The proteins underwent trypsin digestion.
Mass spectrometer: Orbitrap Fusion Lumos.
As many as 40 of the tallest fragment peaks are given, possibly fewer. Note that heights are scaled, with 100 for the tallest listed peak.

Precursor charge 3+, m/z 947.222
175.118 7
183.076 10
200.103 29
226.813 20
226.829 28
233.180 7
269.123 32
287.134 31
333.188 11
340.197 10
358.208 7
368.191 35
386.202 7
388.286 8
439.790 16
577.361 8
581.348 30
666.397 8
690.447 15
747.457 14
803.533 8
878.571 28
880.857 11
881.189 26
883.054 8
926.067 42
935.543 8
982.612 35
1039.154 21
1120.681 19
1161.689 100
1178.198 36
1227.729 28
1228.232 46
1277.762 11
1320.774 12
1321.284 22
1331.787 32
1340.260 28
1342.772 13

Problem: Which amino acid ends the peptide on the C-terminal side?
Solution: The residue is arginine (R).

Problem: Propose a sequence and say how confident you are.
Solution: AQSVVDYLISK(tmtpro)GIPADK(tmtpro)ISAR (near certain, 99%)

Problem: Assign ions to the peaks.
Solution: y1 = 175.118; b2-NH3 = 183.076; b2 = 200.103; b3-H2O = 269.123; b3 = 287.134; y3 = 333.188; a4 = 358.208; b4-H2O = 368.191; b4 = 386.202; y5++ = 439.790; internal-SK(tmtpro)G = 577.361; y8++ = 581.348; y10++ = 666.397; internal-ISK(tmtpro)G = 690.447; y5 = 878.571; y19+++ = 880.857; y19+++ iso1 = 881.189; y12++ = 926.067; y13++ = 982.612; y14++ = 1039.154; y15++ = 1120.681; y8 = 1161.689; y16++ = 1178.198; y17++ = 1227.729; y17++ iso1 = 1228.232; y19++ = 1320.774; y19++ iso1 = 1321.284; y10 = 1331.787